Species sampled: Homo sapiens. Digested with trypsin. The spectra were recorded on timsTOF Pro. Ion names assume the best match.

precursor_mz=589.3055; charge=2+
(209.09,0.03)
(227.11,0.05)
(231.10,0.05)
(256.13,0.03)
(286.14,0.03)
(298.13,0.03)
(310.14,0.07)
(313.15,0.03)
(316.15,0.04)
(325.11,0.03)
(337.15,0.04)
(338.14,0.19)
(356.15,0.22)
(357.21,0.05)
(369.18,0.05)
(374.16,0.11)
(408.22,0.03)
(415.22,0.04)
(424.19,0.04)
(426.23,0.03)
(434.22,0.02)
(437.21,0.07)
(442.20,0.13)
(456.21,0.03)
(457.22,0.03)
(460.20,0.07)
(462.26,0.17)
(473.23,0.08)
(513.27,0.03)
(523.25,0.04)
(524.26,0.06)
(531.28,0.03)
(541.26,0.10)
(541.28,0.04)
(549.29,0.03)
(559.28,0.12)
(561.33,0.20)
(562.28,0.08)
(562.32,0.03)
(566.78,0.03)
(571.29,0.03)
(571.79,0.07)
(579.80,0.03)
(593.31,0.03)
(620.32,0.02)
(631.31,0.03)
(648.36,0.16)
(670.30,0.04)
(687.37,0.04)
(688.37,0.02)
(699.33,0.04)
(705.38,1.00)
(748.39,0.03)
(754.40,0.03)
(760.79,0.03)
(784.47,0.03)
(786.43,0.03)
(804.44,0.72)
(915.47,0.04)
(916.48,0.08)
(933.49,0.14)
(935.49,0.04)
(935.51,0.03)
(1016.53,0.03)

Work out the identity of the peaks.
int(TE) = 231.10, int(VSE) = 316.15, b3-H2O = 356.15, y3-H2O = 357.21, b3 = 374.16, int(VSEV) = 415.22, y4 = 462.26, b4 = 473.23, y5 = 561.33, y6 = 648.36, y7-H2O = 687.37, y7 = 705.38, y8-H2O = 786.43, y8 = 804.44, y9-H2O = 915.47, y9 = 933.49, y10-H2O = 1016.53

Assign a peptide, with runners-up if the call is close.
(ac)-TTEVGSVSEVK [almost certain, 99%]

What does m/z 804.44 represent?
The ion y8 accounts for m/z 804.44: the last 8 residues (VGSVSEVK), charge 1+.

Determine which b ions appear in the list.
b3 and b4.

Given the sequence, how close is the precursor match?
With a calculated m/z of 589.3010, the error comes to +7.7 ppm.